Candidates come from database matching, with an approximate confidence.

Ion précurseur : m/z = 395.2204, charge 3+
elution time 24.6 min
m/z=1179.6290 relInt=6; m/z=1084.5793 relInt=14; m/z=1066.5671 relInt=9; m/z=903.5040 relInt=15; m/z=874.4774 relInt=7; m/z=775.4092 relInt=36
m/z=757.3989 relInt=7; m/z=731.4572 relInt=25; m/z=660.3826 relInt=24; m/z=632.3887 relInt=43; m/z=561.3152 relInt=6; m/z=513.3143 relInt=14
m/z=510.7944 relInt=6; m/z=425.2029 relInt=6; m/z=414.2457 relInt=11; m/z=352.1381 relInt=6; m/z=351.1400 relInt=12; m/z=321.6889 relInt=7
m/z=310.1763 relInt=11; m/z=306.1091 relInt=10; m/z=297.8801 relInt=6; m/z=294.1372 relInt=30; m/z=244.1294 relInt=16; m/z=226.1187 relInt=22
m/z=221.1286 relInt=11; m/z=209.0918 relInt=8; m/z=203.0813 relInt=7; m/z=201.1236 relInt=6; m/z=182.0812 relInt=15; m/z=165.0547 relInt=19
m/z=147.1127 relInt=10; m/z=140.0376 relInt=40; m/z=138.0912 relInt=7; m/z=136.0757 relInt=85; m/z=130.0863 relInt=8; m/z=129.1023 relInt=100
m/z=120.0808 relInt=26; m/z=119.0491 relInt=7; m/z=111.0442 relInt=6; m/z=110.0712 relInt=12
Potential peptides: {"VERKFVDKY": 0.99}
Modified residues: none
Chemical formula: C55H86N14O15
Monoisotopic mass: 1182.6397 Da
Share of listed intensity explained: 40%
Bond coverage: 6 of 8
Protein: Arf-GAP with coiled-coil, ANK repeat and PH domain-containing protein 2 (ACAP2, Q15057)
Stretches of unproven order: E2-K4
Ion assignments: immonium Y at 136.0757 | a5+ at 632.3887 | immonium F at 120.0808 | b5+ at 660.3826 | y1+ at 182.0812 | b4+ at 513.3143 | y8+ at 1084.5793 | internal ERK at 414.2457 | y2+ at 310.1763 | y8-H2O+ at 1066.5671 | b5-H2O++ at 321.6889 | b7+ at 874.4774 | a2+ at 201.1236 | internal ERKF at 561.3152 | y3+ at 425.2029

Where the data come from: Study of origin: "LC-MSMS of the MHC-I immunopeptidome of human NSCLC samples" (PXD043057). The sample was taken from Homo sapiens. Conditions of this sample: material: lung tumor tissue; clinical group: non-small cell lung carcinoma; extract: MHC class I immunoprecipitation (W6/32), eluted peptides. No protease digestion was performed before the peptides were measured. Recorded on orbitrap.